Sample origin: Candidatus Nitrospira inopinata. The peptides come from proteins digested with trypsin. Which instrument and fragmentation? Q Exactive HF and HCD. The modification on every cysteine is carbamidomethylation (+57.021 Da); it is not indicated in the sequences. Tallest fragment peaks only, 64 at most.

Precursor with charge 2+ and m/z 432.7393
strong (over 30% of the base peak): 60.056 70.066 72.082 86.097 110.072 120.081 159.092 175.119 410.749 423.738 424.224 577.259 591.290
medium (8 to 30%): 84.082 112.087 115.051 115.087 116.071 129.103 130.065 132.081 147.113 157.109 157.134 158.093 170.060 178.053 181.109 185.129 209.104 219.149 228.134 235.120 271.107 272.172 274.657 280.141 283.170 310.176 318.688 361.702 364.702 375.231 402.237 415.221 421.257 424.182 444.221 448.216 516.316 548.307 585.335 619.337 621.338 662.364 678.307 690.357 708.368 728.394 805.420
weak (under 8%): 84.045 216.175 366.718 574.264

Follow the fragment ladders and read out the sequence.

Precursor m/z 432.7393 at 2+ works out to 863.464 Da neutral mass.

y series | from C-terminus | start H2O + H+ (19.018):
y1 175.119: +156.101 = R
y3 421.257: +246.138 = a gap that could be F + V
y5 621.338: +200.081 = a gap that could be A + E
y6 708.368: +87.030 = S
The whole peptide (MH+) lies 156.10 above the last y ion, matching R

b series, read from the N-terminus, starting from a proton (1.007):
b? 444.221: +443.214 = a gap of unknown composition
b? 591.290: +147.069 = F
b? 690.357: +99.067 = V
(MH+ - H2O) less the final b ion: 156.10 = R

These steps get as far as RS<gap 200.081>FVR, leaving the gaps open.

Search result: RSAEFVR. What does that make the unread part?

- AE: calculated 200.080, observed 200.081
Peptide mass: 863.461 Da (calculated).

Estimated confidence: high
Assigned peaks: immonium V = 72.082, immonium E-H2O = 84.045, immonium R-NH3 = 112.087, immonium F = 120.081, y1-H2O = 157.109, y1-NH3 = 158.093, y1 = 175.119, y3 = 421.257, precursor-H2O++ = 423.738, precursor-NH3++ = 424.224, b4 = 444.221, b5-NH3 = 574.264, b5 = 591.290, y5 = 621.338, a6 = 662.364, b6 = 690.357, y6 = 708.368